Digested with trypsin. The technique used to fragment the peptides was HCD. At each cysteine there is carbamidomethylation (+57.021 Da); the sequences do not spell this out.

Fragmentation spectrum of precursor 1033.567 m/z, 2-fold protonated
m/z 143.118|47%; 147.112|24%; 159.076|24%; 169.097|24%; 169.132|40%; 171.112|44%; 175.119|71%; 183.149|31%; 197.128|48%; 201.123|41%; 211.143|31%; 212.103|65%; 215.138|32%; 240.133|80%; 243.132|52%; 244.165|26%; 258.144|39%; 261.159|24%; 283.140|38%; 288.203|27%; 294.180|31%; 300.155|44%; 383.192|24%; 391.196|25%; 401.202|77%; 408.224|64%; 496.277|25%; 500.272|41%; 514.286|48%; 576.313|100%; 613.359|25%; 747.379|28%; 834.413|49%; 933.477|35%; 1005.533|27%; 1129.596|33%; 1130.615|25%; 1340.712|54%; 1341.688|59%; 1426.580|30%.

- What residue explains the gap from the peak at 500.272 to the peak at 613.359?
  The distance between the peaks is 113.087, which fits the residue mass of leucine or isoleucine (L/I), 113.084.

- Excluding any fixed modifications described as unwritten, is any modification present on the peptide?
  No modifications to list.

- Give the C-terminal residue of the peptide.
  Lysine, symbol K.

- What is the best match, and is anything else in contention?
    VTGIEILPNPVVSGNPANFK (0.99)

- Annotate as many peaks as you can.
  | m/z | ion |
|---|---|
| 147.112 | y1 |
| 294.180 | y2 |
| 408.224 | y3 |
| 576.313 | y5 |
| 747.379 | y7 |
| 834.413 | y8 |
| 933.477 | y9 |
| 1129.596 | y11 |
| 1340.712 | y13 |
| 201.123 | b2 |
| 258.144 | b3 |
| 500.272 | b5 |
| 613.359 | b6 |
| 391.196 | y3-NH3 |
| 240.133 | b3-H2O |
| 143.118 | int. GI-CO |
| 159.076 | int. TG |
| 169.097 | int. PA |
| 169.132 | int. PV-CO |
| 171.112 | int. GI |
| 183.149 | int. LP-CO |
| 197.128 | int. PV |
| 211.143 | int. LP |
| 212.103 | int. PN |
| 215.138 | int. IE-CO |
| 243.132 | int. IE |
| 283.140 | int. NPA |
| 300.155 | int. GIE |
| 401.202 | int. TGIE |

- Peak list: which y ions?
  y1, y2, y3, y5, y7, y8, y9, y11 and y13.

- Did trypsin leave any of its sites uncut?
  Missed cleavages: none.